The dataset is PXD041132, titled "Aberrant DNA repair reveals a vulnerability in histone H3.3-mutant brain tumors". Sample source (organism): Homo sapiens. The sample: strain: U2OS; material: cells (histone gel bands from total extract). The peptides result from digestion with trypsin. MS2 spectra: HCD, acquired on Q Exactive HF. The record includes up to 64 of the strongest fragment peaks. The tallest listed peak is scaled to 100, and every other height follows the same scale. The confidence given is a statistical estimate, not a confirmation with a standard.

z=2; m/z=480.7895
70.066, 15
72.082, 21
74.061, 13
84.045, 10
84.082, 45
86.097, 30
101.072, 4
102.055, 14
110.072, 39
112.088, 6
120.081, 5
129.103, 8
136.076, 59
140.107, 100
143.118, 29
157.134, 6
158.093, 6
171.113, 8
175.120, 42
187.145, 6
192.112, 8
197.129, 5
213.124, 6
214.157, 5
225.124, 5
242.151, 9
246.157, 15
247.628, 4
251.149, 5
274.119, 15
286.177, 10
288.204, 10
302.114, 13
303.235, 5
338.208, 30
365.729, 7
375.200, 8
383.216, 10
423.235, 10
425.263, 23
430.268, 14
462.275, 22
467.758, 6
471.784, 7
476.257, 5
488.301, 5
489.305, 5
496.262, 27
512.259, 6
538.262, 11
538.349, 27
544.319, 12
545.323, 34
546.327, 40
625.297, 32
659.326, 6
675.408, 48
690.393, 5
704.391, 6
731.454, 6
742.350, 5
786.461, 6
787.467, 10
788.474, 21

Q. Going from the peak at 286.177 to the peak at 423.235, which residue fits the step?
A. Observed difference: 137.058. Matching residue: histidine (H). Residue mass: 137.059.

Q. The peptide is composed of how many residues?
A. The peptide has 7 residues.

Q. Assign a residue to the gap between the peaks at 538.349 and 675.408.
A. A gap of 137.059 fits histidine (H), residue mass 137.059.

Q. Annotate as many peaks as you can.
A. 175.120 = y1, 288.204 = y2, 425.263 = y3, 538.349 = y4, 675.408 = y5, 338.208 = y5²⁺, 430.268 = y6²⁺, 286.177 = b2, 423.235 = b3, 786.461 = b6, 158.093 = y1-NH3, 74.061 = a1, 471.784 = parent-H2O²⁺, 86.097 = L/I immonium, 110.072 = H immonium, 112.088 = R-NH3 immonium

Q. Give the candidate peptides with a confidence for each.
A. TK[Propionyl]HLHLR (fairly high, 90%)

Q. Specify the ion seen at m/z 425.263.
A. You are looking at y3 at m/z 425.263, which corresponds to the last 3 residues (HLR), charge 1+.